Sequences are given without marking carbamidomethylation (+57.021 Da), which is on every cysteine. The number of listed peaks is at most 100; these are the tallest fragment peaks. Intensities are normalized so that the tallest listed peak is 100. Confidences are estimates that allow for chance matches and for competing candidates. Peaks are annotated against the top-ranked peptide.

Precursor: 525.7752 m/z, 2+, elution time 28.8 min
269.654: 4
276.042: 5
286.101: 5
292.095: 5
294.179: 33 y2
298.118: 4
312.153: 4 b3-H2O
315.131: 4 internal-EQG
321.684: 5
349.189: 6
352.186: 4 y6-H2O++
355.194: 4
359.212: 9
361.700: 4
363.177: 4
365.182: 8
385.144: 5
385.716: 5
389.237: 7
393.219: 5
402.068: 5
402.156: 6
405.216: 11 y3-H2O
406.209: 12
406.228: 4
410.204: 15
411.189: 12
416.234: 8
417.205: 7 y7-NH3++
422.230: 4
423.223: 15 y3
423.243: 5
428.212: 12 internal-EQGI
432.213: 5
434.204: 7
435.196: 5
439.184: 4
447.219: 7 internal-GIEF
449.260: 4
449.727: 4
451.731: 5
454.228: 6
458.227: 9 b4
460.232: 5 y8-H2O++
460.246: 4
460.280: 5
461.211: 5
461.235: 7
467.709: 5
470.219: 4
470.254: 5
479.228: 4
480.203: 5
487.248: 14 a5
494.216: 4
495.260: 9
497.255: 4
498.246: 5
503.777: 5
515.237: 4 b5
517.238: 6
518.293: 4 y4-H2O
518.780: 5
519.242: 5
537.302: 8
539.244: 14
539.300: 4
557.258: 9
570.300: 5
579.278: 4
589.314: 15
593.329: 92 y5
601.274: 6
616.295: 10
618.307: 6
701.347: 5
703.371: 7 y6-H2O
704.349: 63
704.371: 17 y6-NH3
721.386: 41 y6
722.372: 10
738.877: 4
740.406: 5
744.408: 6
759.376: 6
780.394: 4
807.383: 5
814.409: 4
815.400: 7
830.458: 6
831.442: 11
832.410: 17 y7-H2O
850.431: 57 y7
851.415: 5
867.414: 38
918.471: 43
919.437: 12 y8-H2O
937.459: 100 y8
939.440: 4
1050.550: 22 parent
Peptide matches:
1) LSEQGIEFK - confident
Theoretical neutral mass: 1049.5393 Da; Precursor mass error: -3.3 ppm; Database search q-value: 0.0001; Source protein: ABC transporter ATP-binding protein (CCNA_03483, A0A0H3CCD9); Order not shown by the fragments: F8-K9

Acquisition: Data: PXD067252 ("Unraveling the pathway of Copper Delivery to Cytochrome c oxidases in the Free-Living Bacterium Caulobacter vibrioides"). This one is from Caulobacter vibrioides NA1000. Digest: trypsin. The instrument in this experiment was timsTOF Pro.